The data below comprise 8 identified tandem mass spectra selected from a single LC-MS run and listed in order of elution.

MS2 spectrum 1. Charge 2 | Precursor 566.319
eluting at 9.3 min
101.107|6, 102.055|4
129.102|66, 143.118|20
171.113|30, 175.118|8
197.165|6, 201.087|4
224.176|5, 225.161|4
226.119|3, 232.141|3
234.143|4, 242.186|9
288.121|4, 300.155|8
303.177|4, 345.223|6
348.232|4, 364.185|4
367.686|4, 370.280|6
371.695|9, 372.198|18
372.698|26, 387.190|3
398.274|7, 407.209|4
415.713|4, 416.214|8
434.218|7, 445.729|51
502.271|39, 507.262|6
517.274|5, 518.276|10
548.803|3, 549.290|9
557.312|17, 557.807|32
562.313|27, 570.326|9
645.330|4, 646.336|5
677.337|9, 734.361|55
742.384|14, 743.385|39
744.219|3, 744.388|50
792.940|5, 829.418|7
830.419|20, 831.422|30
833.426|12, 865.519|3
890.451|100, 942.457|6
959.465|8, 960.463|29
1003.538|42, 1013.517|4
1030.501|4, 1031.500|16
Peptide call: KLGVGDKMAGR (0.99)
Formula: C47H86N16O14S
Source protein: DNA-directed RNA polymerase subunit beta (rpoB, B2UQY2)
Location: 1029-1039
Organism: Akkermansia muciniphila
Assigned peaks:
m/z 175.118: y1
m/z 232.141: y2
m/z 303.177: y3
m/z 434.218: y4
m/z 562.313: y5
m/z 677.337: y6
m/z 734.361: y7
m/z 367.686: y7²⁺
m/z 833.426: y8
m/z 890.451: y9
m/z 445.729: y9²⁺
m/z 1003.538: y10
m/z 502.271: y10²⁺
m/z 242.186: b2
m/z 398.274: b4
m/z 570.326: b6
m/z 224.176: b2-H2O
m/z 225.161: b2-NH3
m/z 101.107: a1
m/z 370.280: a4
m/z 557.312: precursor-H2O²⁺
m/z 557.807: precursor-NH3²⁺
Another precursor seems to contribute: VAESPQGDAVR, charge 2, m/z 564.79; its peaks: b2 171.113, b3 300.155, y3 345.223, b4 387.190, y5 517.274, y6 645.330, y7 742.384, y8 829.418

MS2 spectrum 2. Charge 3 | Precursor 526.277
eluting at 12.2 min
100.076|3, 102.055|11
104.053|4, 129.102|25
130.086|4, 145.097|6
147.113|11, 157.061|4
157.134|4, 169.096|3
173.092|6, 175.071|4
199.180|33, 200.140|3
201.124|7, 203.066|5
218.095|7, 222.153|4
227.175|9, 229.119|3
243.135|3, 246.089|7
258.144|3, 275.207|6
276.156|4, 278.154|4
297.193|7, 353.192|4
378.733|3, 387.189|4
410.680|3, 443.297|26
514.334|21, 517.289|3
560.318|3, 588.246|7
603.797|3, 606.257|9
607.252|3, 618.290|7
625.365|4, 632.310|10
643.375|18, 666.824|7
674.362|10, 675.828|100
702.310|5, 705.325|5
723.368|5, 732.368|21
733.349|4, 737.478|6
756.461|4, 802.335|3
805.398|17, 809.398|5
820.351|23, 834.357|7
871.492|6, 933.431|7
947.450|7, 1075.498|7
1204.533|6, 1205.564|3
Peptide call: LLSGTESRSEIQEK (0.99)
Formula: C65H113N19O26
Source protein: Vitamin B12-dependent ribonucleotide reductase (Amuc_1970, B2UNR7)
Location: 796-809
Organism: Akkermansia muciniphila
Assigned peaks:
m/z 147.113: y1
m/z 276.156: y2
m/z 517.289: y4
m/z 603.797: y10²⁺
m/z 632.310: y11²⁺
m/z 675.828: y12²⁺
m/z 732.368: y13²⁺
m/z 227.175: b2
m/z 129.102: y1-H2O
m/z 130.086: y1-NH3
m/z 258.144: y2-H2O
m/z 387.189: y3-NH3
m/z 666.824: y12-H2O²⁺
m/z 723.368: y13-H2O²⁺
m/z 199.180: a2
m/z 102.055: immonium E

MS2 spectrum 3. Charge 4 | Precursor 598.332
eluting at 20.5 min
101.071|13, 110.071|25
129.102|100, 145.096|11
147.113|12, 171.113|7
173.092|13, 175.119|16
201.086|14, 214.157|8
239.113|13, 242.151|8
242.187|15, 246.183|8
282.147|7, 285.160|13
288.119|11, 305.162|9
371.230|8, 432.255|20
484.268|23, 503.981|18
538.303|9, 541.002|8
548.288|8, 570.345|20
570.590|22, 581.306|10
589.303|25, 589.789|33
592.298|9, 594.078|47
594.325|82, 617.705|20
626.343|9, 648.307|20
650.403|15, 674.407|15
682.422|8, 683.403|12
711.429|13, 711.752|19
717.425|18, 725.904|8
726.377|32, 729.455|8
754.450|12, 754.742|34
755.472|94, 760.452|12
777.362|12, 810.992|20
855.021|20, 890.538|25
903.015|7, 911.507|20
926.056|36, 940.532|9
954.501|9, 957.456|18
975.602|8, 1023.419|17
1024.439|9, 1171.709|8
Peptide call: KGQEIVREPRPVEVFGHGISR (0.90)
Formula: C105H172N34O30
Source protein: tRNA pseudouridine synthase B (truB, B2UQ50)
Location: 142-162
Organism: Akkermansia muciniphila
Assigned peaks:
m/z 175.119: y1
m/z 432.255: y4
m/z 285.160: y5²⁺
m/z 626.343: y6
m/z 725.904: y13²⁺
m/z 484.268: y13³⁺
m/z 754.742: y20³⁺
m/z 940.532: b8
m/z 911.507: b16²⁺
m/z 305.162: y6-NH3²⁺
m/z 538.303: b5-H2O
m/z 594.078: precursor-NH3⁴⁺
m/z 101.071: immonium Q
m/z 110.071: immonium H
m/z 594.325: precursor-NH3⁴⁺ M+1

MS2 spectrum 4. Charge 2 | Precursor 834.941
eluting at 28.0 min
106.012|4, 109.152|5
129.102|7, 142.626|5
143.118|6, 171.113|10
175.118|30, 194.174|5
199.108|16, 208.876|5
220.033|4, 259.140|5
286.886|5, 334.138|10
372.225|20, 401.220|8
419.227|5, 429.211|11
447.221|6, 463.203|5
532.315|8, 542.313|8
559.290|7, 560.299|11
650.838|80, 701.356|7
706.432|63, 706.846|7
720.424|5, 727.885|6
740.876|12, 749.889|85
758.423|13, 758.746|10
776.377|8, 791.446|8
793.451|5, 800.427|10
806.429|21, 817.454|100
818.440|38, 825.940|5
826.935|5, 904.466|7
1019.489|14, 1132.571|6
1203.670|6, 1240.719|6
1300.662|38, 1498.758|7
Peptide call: GIPTPAIDKLAEQGCR (0.99)
Formula: C71H121N21O23S
Source protein: Sulfatase (Amuc_0121, B2ULS2)
Location: 52-67
Organism: Akkermansia muciniphila
Assigned peaks:
m/z 175.118: y1
m/z 463.203: y4
m/z 776.377: y7
m/z 904.466: y8
m/z 1019.489: y9
m/z 1132.571: y10
m/z 1300.662: y12
m/z 650.838: y12²⁺
m/z 701.356: y13²⁺
m/z 1498.758: y14
m/z 749.889: y14²⁺
m/z 806.429: y15²⁺
m/z 171.113: b2
m/z 740.876: y14-H2O²⁺
m/z 143.118: a2
m/z 825.940: precursor-H2O²⁺
m/z 199.108: int PT

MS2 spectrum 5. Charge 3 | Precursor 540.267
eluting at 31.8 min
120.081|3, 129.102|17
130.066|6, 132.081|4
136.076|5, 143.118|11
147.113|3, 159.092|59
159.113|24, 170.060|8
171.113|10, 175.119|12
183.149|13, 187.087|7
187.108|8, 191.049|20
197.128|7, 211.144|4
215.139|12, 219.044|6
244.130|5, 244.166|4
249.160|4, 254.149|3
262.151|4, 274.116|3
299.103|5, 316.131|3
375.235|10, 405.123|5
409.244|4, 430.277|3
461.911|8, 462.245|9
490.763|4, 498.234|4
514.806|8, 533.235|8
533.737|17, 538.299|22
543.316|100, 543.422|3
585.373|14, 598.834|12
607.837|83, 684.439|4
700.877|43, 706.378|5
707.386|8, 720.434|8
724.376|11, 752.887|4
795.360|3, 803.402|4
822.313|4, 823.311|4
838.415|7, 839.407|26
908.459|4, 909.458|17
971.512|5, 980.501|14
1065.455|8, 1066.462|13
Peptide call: DCWEGGMRVPTLVR (0.98)
Formula: C69H111N21O20S2
Source protein: Sulfatase (Amuc_0451, B2UNH7)
Location: 384-397
Organism: Akkermansia muciniphila
Assigned peaks:
m/z 175.119: y1
m/z 585.373: y5
m/z 684.439: y6
m/z 514.806: y9²⁺
m/z 543.316: y10²⁺
m/z 607.837: y11²⁺
m/z 700.877: y12²⁺
m/z 219.044: b2
m/z 405.123: b3
m/z 598.834: y11-H2O²⁺
m/z 191.049: a2
m/z 197.128: int VP
m/z 215.139: int TL
m/z 316.131: int WE
m/z 159.092: immonium W

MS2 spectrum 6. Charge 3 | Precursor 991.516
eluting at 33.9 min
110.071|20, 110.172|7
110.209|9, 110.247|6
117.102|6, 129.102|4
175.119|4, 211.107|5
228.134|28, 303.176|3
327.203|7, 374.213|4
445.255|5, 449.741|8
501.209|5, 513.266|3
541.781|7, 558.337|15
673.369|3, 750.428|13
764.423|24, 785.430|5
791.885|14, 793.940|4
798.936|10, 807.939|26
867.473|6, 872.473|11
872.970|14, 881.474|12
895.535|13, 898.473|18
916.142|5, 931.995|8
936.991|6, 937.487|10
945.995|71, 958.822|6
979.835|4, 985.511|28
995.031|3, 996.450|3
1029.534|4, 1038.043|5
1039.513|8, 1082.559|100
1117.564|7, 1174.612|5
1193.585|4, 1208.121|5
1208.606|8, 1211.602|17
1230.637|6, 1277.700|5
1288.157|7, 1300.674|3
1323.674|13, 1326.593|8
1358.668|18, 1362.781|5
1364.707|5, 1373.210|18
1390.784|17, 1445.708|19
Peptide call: VQVADLLRPNGNLHSFEPSPQDIAAAGR (0.99)
Formula: C129H206N40O41
Source protein: Periplasmic solute binding protein (Amuc_0053, B2ULB0)
Location: 51-78
Organism: Akkermansia muciniphila
Assigned peaks:
m/z 175.119: y1
m/z 303.176: y3
m/z 374.213: y4
m/z 445.255: y5
m/z 558.337: y6
m/z 673.369: y7
m/z 898.473: y9
m/z 449.741: y9²⁺
m/z 985.511: y10
m/z 1082.559: y11
m/z 541.781: y11²⁺
m/z 1211.602: y12
m/z 1358.668: y13
m/z 1445.708: y14
m/z 791.885: y15²⁺
m/z 1039.513: y20²⁺
m/z 1117.564: y21²⁺
m/z 1230.637: y23²⁺
m/z 1288.157: y24²⁺
m/z 1323.674: y25²⁺
m/z 1373.210: y26²⁺
m/z 228.134: b2
m/z 327.203: b3
m/z 513.266: b5
m/z 895.535: b8
m/z 1277.700: b12
m/z 1390.784: b13
m/z 764.423: b14²⁺
m/z 807.939: b15²⁺
m/z 881.474: b16²⁺
m/z 945.995: b17²⁺
m/z 1038.043: b19²⁺
m/z 1208.121: b22²⁺
m/z 1193.585: y12-H2O
m/z 1364.707: y26-NH3²⁺
m/z 211.107: b2-NH3
m/z 798.936: b15-H2O²⁺
m/z 872.473: b16-H2O²⁺
m/z 872.970: b16-NH3²⁺
m/z 936.991: b17-H2O²⁺
m/z 937.487: b17-NH3²⁺
m/z 1029.534: b19-NH3²⁺
m/z 1362.781: a13
m/z 501.209: int HSFE
m/z 110.071: immonium H

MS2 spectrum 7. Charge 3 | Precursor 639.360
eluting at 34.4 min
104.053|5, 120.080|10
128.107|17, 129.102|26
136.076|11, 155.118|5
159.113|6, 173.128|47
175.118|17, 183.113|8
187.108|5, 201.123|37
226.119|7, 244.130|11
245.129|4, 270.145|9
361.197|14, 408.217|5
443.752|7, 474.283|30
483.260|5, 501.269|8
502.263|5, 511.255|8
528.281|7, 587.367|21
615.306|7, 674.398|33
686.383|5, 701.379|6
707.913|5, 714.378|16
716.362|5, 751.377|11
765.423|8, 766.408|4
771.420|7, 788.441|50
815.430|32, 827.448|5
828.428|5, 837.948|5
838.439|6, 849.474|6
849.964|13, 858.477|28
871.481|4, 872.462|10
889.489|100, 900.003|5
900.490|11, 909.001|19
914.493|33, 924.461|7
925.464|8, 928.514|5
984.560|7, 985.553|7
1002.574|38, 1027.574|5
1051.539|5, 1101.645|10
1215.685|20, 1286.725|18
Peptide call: VTSVDKANVLTNSLLWR (0.99)
Formula: C85H142N24O26
Source protein: 3-isopropylmalate dehydrogenase (leuB, B2UQ84)
Location: 191-207
Organism: Akkermansia muciniphila
Assigned peaks:
m/z 175.118: y1
m/z 361.197: y2
m/z 474.283: y3
m/z 587.367: y4
m/z 674.398: y5
m/z 788.441: y6
m/z 889.489: y7
m/z 1002.574: y8
m/z 1101.645: y9
m/z 1215.685: y10
m/z 1286.725: y11
m/z 707.913: y12²⁺
m/z 765.423: y13²⁺
m/z 858.477: y15²⁺
m/z 909.001: y16²⁺
m/z 201.123: b2
m/z 701.379: b7
m/z 815.430: b8
m/z 408.217: b8²⁺
m/z 914.493: b9
m/z 1027.574: b10
m/z 871.481: b16²⁺
m/z 771.420: y6-NH3
m/z 872.462: y7-NH3
m/z 984.560: y8-H2O
m/z 985.553: y8-NH3
m/z 849.474: y15-H2O²⁺
m/z 849.964: y15-NH3²⁺
m/z 900.003: y16-H2O²⁺
m/z 900.490: y16-NH3²⁺
m/z 183.113: b2-H2O
m/z 270.145: b3-H2O
m/z 173.128: a2
m/z 159.113: int SV-CO
m/z 187.108: int SV
m/z 244.130: int DK

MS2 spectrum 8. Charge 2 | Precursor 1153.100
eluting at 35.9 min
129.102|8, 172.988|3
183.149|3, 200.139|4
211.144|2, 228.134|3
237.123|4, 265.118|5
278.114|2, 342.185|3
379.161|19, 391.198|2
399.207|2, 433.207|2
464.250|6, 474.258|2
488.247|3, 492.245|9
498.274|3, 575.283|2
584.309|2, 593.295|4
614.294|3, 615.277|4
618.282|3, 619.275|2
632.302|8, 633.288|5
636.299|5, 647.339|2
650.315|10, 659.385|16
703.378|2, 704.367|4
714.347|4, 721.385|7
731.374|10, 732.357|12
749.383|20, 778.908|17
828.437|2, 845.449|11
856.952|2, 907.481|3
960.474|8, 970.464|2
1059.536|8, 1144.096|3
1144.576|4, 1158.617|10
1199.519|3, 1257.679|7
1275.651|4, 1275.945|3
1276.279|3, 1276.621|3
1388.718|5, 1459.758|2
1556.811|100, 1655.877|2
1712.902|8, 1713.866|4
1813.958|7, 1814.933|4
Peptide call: TYNITGVPAMVVVDADGKELGR (0.99)
Formula: C100H165N27O33S
Source protein: Thioredoxin domain-containing protein (Amuc_2057, B2UP96)
Location: 119-140
Organism: Akkermansia muciniphila
Assigned peaks:
m/z 659.385: y6
m/z 845.449: y8
m/z 960.474: y9
m/z 1059.536: y10
m/z 1158.617: y11
m/z 1257.679: y12
m/z 1388.718: y13
m/z 1459.758: y14
m/z 1556.811: y15
m/z 778.908: y15²⁺
m/z 1655.877: y16
m/z 828.437: y16²⁺
m/z 1712.902: y17
m/z 856.952: y17²⁺
m/z 1813.958: y18
m/z 907.481: y18²⁺
m/z 265.118: b2
m/z 379.161: b3
m/z 492.245: b4
m/z 593.295: b5
m/z 650.315: b6
m/z 749.383: b7
m/z 575.283: b5-H2O
m/z 632.302: b6-H2O
m/z 633.288: b6-NH3
m/z 731.374: b7-H2O
m/z 732.357: b7-NH3
m/z 237.123: a2
m/z 464.250: a4
m/z 721.385: a7
m/z 1144.096: precursor-H2O²⁺
m/z 1144.576: precursor-NH3²⁺
m/z 200.139: int NI-CO
m/z 228.134: int NI
m/z 278.114: int YN
m/z 391.198: int YNI
m/z 399.207: int VPAM
m/z 498.274: int PAMVV

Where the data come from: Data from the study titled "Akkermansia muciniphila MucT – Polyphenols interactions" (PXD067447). The biological source of the sample is Akkermansia muciniphila ATCC BAA-835. The study examines how the gut bacterium Akkermansia muciniphila MucT adapts at the proteome level to dietary proanthocyanidins, with attention to iron acquisition and xenosiderophore uptake. Cultures were grown in basal medium with cranberry PACs, grape skin PACs, urolithin A or a vehicle control, in triplicate, and harvested after 12 and 21 hours. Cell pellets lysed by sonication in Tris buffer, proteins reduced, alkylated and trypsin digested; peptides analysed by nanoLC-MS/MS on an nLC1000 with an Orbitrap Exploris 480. Experimental condition: strain: MucT (ATCC BAA-835); material: cells; medium: basal medium; treatment: vehicle control; time: 21 h. Enzyme used for proteolysis: trypsin. Peptides were fragmented with HCD and the spectra were recorded on Orbitrap Exploris 480.